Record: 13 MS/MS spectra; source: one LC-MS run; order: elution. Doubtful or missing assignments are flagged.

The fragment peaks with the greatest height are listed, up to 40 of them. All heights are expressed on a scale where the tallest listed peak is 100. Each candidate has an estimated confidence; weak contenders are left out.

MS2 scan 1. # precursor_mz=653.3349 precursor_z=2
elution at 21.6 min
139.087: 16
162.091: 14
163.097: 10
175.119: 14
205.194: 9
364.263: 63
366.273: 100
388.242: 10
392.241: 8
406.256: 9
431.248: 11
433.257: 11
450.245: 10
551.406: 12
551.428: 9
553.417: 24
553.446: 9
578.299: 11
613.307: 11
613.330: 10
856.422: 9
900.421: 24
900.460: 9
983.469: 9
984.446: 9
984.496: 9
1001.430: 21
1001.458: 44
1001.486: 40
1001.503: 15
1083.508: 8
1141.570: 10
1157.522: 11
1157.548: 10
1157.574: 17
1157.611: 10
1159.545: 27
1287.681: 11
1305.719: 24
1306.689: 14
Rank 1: [iTRAQ8plex]-TGTEYQFR (high, 90%)
Precursor mass error: -8.8 ppm
Matched intensity: 12%
Cleavages seen: 5 of 7
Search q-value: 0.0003
Peaks accounted for: 175.119 y1, 406.256 b1, 450.245 y3, 613.307 y4, 856.422 b5, 900.421 y7, 984.496 b6

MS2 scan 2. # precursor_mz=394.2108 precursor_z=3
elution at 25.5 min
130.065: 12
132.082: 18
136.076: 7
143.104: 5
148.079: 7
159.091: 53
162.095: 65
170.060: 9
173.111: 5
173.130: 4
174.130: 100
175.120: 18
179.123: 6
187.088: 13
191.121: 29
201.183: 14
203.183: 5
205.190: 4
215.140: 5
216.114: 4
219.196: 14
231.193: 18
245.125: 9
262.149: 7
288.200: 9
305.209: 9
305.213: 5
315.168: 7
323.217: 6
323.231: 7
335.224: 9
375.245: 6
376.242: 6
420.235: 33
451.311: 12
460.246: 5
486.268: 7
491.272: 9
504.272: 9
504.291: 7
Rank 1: [iTRAQ8plex]-DAWEISR (very high, 99%)
Precursor mass error: -7.2 ppm
Matched intensity: 27%
Cleavages seen: 5 of 6
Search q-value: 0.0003
Peaks accounted for: 159.091 imm. W, 175.120 y1, 245.125 y2-NH3, 262.149 y2, 305.209 cleaved tag, 420.235 b1, 486.268 y4-H2O, 491.272 b2, 504.272 y4

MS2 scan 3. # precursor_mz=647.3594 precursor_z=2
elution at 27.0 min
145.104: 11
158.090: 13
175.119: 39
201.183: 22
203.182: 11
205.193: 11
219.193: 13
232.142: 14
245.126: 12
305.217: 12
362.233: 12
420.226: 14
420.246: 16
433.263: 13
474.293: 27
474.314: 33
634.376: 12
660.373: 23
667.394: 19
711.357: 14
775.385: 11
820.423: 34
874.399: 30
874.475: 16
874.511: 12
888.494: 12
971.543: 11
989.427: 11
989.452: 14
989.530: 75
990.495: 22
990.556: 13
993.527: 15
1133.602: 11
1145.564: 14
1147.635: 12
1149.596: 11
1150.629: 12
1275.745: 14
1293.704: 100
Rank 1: [iTRAQ8plex]-TIDADVLSR (very high, 99%)
Precursor mass error: -15.5 ppm
Matched intensity: 20%
Cleavages seen: 5 of 8
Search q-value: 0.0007
Peaks accounted for: 158.090 y1-NH3, 175.119 y1, 245.126 y2-NH3, 634.376 b3, 660.373 y6, 775.385 y7, 820.423 b5, 888.494 y8

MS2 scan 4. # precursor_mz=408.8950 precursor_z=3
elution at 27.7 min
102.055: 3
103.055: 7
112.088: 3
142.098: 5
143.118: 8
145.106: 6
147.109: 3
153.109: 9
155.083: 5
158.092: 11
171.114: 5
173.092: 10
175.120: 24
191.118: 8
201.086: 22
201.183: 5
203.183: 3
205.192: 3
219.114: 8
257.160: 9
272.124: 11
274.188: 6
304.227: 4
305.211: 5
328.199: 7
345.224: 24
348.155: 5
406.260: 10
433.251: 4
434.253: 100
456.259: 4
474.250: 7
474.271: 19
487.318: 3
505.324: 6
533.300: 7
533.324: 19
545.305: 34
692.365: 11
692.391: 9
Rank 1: [iTRAQ8plex]-EVFAEAVR (very high, 99%)
Precursor mass error: -15.1 ppm
Matched intensity: 82%
Cleavages seen: 7 of 7
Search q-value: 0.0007
Peaks accounted for: 102.055 imm. E, 112.088 imm. R-NH3, 143.118 internal AV-CO, 158.092 y1-NH3, 171.114 internal AV, 173.092 internal AE-CO, 175.120 y1, 191.118 internal FA-CO, 201.086 internal AE, 219.114 internal FA, 257.160 y2-NH3, 272.124 internal AEA, 274.188 y2, 305.211 cleaved tag, 328.199 y3-NH3, 345.224 y3, 348.155 internal FAE, 406.260 a1, 434.253 b1, 456.259 y4-H2O, 474.271 y4, 505.324 a2, 533.324 b2, 545.305 y5, 692.365 y6

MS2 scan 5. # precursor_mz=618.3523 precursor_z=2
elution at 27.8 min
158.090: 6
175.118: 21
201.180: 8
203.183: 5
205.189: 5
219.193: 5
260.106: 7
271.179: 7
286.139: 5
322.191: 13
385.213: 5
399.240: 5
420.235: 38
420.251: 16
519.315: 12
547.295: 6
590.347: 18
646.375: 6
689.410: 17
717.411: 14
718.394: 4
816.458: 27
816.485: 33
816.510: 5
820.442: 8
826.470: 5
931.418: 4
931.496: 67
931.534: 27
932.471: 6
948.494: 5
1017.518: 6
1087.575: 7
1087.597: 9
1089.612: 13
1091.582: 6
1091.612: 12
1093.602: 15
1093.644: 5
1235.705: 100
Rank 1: [iTRAQ8plex]-DVAVMQLR (very high, 99%)
Precursor mass error: -8.9 ppm
Matched intensity: 64%
Cleavages seen: 7 of 7
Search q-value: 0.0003
Peaks accounted for: 158.090 y1-NH3, 175.118 y1, 260.106 internal MQ, 271.179 y2-NH3, 399.240 y3-NH3, 420.235 b1, 519.315 b2, 547.295 y4, 590.347 b3, 646.375 y5, 689.410 b4, 717.411 y6, 816.485 y7, 820.442 b5, 931.496 b6-NH3, 948.494 b6, 1235.705 parent

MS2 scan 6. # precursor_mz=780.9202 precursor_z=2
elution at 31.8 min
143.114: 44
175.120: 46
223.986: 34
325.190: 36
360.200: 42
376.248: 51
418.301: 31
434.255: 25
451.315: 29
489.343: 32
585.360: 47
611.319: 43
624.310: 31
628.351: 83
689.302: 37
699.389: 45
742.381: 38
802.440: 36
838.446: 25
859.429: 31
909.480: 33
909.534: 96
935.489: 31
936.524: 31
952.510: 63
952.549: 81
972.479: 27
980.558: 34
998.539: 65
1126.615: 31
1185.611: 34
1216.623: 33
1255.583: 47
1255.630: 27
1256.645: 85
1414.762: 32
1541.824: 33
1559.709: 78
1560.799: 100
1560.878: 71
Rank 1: [iTRAQ8plex]-AIDHNPSLSFR (moderate, 70%)
Peaks accounted for: 175.120 y1, 376.248 b1, 489.343 b2, 611.319 b9-H2O++, 838.446 b5-NH3, 935.489 b6-NH3, 952.510 b6, 1185.611 y10

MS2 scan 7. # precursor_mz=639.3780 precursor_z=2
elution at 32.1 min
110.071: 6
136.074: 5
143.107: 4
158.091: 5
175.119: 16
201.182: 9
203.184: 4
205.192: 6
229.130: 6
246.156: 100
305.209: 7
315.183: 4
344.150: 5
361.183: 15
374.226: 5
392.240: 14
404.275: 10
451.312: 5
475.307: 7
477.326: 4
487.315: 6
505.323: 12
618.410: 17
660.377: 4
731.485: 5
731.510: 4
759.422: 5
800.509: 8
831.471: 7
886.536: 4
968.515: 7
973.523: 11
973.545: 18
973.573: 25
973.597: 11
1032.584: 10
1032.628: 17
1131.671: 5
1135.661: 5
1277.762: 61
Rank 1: [iTRAQ8plex]-VTLLVDGTR (high, 85%)
Precursor mass error: -19.0 ppm
Matched intensity: 31%
Cleavages seen: 5 of 8
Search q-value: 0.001
Peaks accounted for: 158.091 y1-NH3, 175.119 y1, 305.209 cleaved tag, 315.183 y3-H2O, 404.275 b1, 477.326 a2, 487.315 b2-H2O, 505.323 b2, 618.410 b3, 660.377 y6, 731.485 b4, 1277.762 parent

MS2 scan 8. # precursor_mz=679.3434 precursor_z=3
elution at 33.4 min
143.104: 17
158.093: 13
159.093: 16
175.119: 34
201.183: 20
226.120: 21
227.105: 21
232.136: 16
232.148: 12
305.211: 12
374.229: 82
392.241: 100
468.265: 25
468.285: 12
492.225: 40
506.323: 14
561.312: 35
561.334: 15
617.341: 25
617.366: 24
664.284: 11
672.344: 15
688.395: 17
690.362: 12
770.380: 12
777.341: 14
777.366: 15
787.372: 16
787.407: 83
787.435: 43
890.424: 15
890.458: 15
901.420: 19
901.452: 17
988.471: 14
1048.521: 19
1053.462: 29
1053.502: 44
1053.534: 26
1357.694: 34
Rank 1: [iTRAQ8plex]-SPQAEGNFNPEWSLR (very high, 99%)
Precursor mass error: +0.9 ppm
Matched intensity: 40%
Cleavages seen: 9 of 14
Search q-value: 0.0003
Peaks accounted for: 158.093 y1-NH3, 159.093 imm. W, 175.119 y1, 305.211 cleaved tag, 392.241 b1, 561.312 y4, 617.366 b3, 672.344 y5-H2O, 688.395 b4, 690.362 y5, 770.380 y6-NH3, 787.407 y6, 901.452 y7, 1048.521 y8

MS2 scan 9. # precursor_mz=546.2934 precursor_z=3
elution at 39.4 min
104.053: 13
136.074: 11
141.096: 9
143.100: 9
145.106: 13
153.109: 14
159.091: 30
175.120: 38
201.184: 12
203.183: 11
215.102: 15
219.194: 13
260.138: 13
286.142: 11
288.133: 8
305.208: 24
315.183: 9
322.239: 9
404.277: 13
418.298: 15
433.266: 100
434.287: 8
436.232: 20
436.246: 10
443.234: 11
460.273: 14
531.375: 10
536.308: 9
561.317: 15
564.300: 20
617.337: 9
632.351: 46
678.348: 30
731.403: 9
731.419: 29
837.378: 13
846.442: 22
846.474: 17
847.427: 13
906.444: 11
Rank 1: [iTRAQ8plex]-QMNIDVATWVR (very high, 99%)
Precursor mass error: -7.7 ppm
Matched intensity: 56%
Cleavages seen: 8 of 10
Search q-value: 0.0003
Peaks accounted for: 104.053 imm. M, 159.091 imm. W, 175.120 y1, 215.102 internal DV, 260.138 internal TW-CO, 288.133 internal TW, 433.266 b1, 443.234 y3-NH3, 460.273 y3, 536.308 a2, 561.317 y4, 632.351 y5, 678.348 b3, 731.419 y6, 846.442 y7

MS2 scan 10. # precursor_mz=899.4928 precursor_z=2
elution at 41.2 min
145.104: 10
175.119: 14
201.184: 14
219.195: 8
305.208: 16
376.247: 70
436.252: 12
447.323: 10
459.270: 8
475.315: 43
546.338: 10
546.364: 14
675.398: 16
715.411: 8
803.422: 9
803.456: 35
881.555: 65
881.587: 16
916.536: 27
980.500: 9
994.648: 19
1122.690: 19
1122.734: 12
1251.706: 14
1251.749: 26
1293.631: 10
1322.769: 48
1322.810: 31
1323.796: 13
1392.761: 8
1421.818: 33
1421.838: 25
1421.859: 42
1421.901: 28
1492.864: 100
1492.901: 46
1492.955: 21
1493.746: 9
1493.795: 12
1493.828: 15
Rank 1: [iTRAQ8plex]-TVAEIFGNPNYLR (low, 60%); alternatively [iTRAQ8plex]-MSSRPVLYTARGR (very low, 15%)
The fragments do not clearly separate these candidates.
Peaks accounted for, taking the likeliest candidate: 175.119 y1, 980.500 y8, 1493.746 b11-NH3

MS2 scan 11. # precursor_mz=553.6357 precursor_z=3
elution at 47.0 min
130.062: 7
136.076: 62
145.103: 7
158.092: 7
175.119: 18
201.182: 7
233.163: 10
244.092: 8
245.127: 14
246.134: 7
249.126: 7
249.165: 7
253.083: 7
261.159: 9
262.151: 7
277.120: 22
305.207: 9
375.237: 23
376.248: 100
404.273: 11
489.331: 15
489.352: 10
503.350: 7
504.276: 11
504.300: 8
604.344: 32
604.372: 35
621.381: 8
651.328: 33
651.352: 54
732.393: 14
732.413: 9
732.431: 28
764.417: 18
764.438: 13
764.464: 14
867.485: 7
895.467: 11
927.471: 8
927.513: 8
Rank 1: [iTRAQ8plex]-AIDQYIFELSR (very high, 99%)
Precursor mass error: -7.8 ppm
Matched intensity: 64%
Cleavages seen: 10 of 10
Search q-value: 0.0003
Peaks accounted for: 136.076 imm. Y, 158.092 y1-NH3, 175.119 y1, 233.163 internal IF-CO, 244.092 internal DQ, 245.127 y2-NH3, 249.126 internal FE-CO, 261.159 internal IF, 262.151 y2, 277.120 internal FE, 375.237 y3, 376.248 b1, 489.331 b2, 504.276 y4, 604.372 b3, 651.352 y5, 732.413 b4, 764.438 y6, 867.485 a5, 895.467 b5

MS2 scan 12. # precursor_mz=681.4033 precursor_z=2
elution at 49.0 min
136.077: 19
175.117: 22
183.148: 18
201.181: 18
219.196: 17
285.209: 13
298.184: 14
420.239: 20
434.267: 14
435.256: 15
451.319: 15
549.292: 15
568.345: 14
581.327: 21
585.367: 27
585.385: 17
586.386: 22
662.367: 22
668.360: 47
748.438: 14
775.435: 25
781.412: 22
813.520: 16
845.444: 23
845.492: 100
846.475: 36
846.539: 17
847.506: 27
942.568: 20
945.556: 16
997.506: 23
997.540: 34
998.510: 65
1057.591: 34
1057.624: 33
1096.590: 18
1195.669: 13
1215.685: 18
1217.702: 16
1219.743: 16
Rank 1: [iTRAQ8plex]-DEIIWLLR (high, 90%)
Precursor mass error: -7.4 ppm
Matched intensity: 14%
Cleavages seen: 5 of 7
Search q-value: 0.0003
Peaks accounted for: 175.117 y1, 420.239 b1, 549.292 b2, 662.367 b3, 775.435 b4, 813.520 y6, 942.568 y7

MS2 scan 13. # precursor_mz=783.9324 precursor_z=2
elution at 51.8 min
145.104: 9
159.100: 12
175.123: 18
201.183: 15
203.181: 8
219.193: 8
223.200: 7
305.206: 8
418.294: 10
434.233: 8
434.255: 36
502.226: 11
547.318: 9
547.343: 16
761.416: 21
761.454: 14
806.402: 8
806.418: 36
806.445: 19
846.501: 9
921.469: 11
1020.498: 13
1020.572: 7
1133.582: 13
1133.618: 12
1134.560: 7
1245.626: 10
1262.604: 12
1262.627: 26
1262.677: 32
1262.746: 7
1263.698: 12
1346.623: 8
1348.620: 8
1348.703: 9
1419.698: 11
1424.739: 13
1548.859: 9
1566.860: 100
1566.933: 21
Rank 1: [iTRAQ8plex]-EIVDWFNALR (high, 90%)
Precursor mass error: -0.4 ppm
Matched intensity: 43%
Cleavages seen: 5 of 9
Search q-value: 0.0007
Peaks accounted for: 175.123 y1, 434.255 b1, 547.343 b2, 761.454 b4, 806.418 y6, 921.469 y7, 1133.618 y9, 1262.627 b8-NH3, 1566.860 parent

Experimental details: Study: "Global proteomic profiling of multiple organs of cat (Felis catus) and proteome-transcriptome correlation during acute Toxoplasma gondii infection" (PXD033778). The sample comes from Felis catus. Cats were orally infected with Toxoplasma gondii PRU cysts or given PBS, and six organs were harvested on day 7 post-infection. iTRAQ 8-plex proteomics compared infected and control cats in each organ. Sample details: time: 7 days post-infection. Enzyme used for proteolysis: trypsin. The data come from TripleTOF 5600.